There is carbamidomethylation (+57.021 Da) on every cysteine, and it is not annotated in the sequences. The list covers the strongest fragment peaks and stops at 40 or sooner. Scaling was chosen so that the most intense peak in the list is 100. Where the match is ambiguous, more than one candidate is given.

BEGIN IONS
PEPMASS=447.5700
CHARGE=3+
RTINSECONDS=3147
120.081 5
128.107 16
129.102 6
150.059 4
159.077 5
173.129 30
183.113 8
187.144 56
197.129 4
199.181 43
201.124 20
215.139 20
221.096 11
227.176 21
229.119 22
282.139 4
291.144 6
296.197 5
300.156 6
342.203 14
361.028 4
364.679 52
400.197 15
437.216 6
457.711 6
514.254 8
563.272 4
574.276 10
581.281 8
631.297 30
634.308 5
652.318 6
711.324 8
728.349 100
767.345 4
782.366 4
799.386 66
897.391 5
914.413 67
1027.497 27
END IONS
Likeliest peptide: VTIIDAPGHRDF
Match confidence: 0.99
Theoretical neutral mass: 1339.6884 Da | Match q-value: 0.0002 | Precursor neutral mass: 1339.688 Da
Annotation: y3 437.22, y4 574.28, y5 631.30, y6 728.35, y6 2+ 364.68, y7 799.39, y7 2+ 400.20, y8 914.41, y8 2+ 457.71, y9 1027.50, y9 2+ 514.25, b2 201.12, y6-NH3 711.32, y7-NH3 782.37, y8-NH3 897.39, b2-H2O 183.11, b3-H2O 296.20, a2 173.13, TI-CO internal 187.14, TI-H2O internal 197.13, II-CO internal 199.18, TI internal 215.14, II internal 227.18, ID internal 229.12, IDA internal 300.16, IID internal 342.20, PGHRD internal 563.27, imm F 120.08

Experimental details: Sample from Homo sapiens. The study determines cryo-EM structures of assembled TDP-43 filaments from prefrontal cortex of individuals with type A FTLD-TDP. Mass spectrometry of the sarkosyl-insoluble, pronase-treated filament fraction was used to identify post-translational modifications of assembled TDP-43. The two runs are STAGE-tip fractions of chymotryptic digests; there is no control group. Digestion protease: chymotrypsin. Which instrument and fragmentation? Orbitrap Eclipse and HCD.